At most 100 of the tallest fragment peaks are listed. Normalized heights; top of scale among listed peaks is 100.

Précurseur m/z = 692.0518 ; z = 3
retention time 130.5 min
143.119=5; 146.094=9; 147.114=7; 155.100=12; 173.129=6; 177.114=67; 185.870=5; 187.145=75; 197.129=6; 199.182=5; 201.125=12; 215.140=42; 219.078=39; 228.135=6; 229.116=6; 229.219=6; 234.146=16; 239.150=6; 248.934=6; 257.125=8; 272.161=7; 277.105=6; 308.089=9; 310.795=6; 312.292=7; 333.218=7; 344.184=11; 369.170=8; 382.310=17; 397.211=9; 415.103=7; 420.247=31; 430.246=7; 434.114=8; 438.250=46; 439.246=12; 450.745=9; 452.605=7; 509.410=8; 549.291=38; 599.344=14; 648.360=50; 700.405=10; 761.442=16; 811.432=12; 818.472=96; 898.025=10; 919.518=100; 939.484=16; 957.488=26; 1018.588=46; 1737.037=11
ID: TLEALATEAGVVTGLVESVSK - high
PTMs: none; Theoretical neutral mass: 2073.1205 Da; Intensity explained: 64%; Backbone bonds with an ion: 14 of 20; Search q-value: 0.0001; From protein: Talin, putative (IscW_ISCW023338, B7QM86); Taxon: Ixodes scapularis; Neutral mass: 2073.134 Da; Stretches of unproven order: T1-L2, A4-A6, T7-G10
Identified fragments: 147.11 y(1), 173.13 VT-CO internal, 187.15 a(2), 197.13 b(2)-H2O, 201.13 VT internal, 215.14 b(2), 228.14 AGV internal, 234.15 y(2), 272.16 TGL internal, 333.22 y(3), 344.18 b(3), 397.21 b(4)-H2O, 420.25 y(4), 549.29 y(5), 599.34 b(6), 648.36 y(6), 761.44 y(7), 811.43 b(8)-H2O, 818.47 y(8), 919.52 y(9), 939.48 b(10)-H2O, 957.49 b(10), 1018.59 y(10)

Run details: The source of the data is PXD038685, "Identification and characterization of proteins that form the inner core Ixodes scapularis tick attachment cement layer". Species in the dataset: Ixodes scapularis and Oryctolagus cuniculus. The study identifies proteins forming the inner core layer of Ixodes scapularis attachment cement, aiming to find targets whose disruption would prevent tick feeding. Cement was isolated by laser-capture microdissection from cryosections of rabbit skin biopsies at sites where adult female ticks had been attached for 6 h or 24 h, and proteins were identified by LC-MS/MS, with unfed tick mouthparts used for comparison. The sample: extract: urea protein extract, trypsin digest. The enzyme used for digestion was trypsin. Which instrument? Q Exactive HF.